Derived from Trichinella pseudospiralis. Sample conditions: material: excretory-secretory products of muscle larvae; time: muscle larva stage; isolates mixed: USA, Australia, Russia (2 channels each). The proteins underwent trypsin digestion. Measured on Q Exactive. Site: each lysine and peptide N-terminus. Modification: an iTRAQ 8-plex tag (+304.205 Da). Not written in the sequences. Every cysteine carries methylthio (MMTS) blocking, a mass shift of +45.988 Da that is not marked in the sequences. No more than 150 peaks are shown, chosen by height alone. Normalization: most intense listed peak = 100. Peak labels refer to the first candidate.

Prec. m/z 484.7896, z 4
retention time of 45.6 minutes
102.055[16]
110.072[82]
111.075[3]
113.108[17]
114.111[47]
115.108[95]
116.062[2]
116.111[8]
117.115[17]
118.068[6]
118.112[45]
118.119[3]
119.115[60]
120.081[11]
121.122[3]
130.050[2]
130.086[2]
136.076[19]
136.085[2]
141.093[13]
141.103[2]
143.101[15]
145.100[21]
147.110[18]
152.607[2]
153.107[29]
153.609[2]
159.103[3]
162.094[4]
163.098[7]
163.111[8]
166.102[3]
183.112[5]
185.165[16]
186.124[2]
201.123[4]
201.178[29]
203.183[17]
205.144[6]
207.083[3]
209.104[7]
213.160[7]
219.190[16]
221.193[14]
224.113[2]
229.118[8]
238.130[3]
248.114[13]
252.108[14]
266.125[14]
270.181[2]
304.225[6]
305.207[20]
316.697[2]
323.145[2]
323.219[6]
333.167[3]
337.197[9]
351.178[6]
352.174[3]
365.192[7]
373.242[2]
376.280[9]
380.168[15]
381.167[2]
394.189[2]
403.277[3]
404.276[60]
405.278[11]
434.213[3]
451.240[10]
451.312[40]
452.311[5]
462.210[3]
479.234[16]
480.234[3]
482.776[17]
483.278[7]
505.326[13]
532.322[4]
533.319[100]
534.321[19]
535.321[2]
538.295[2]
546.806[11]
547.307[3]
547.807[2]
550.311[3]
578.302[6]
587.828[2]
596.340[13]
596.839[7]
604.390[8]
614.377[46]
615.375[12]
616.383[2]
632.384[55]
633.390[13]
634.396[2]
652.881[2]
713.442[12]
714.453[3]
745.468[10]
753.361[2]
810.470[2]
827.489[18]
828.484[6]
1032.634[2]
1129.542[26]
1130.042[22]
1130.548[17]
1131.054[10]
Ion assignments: 451.31 y1; 614.38 y2; 713.44 y3; 827.49 y4; 482.78 y5++; 546.81 y7++; 596.34 y8++; 652.88 y9++; 404.28 b1; 533.32 b2; 632.38 b3; 745.47 b4; 810.47 y4-NH3; 538.30 y7-NH3++; 587.83 y8-NH3++; 376.28 a1; 505.33 a2; 604.39 a3; 185.17 int VL-CO; 201.12 int EV-CO; 209.10 int AH; 213.16 int VL; 224.11 int HN-CO; 229.12 int EV; 252.11 int HN; 266.13 int GAH; 270.18 int LVG; 323.15 int AHN; 365.19 int VGAH; 102.06 immonium E; 110.07 immonium H; 136.08 immonium Y; 305.21 cleaved tag; 113.11 reporter; 114.11 reporter; 115.11 reporter; 116.11 reporter; 117.12 reporter; 118.11 reporter; 118.12 reporter; 119.12 reporter; 121.12 reporter; 111.08 immonium H isotope; 405.28 b1 isotope; 452.31 y1 isotope; 483.28 y5++ isotope; 534.32 b2 isotope; 535.32 b2 2nd isotope; 547.31 y7++ isotope; 547.81 y7++ 2nd isotope; 596.84 y8++ isotope; 615.38 y2 isotope; 616.38 y2 2nd isotope; 633.39 b3 isotope; 634.40 b3 2nd isotope
Best match: VEVLVGAHNVYK
Estimated confidence: 99%
Also possible: nothing close
Mass error: -5.7 ppm
Share of listed intensity explained: 69%
Cleavages seen: 10 of 11
Observed mass: 1935.129 Da
Order taken from the database: G6-A7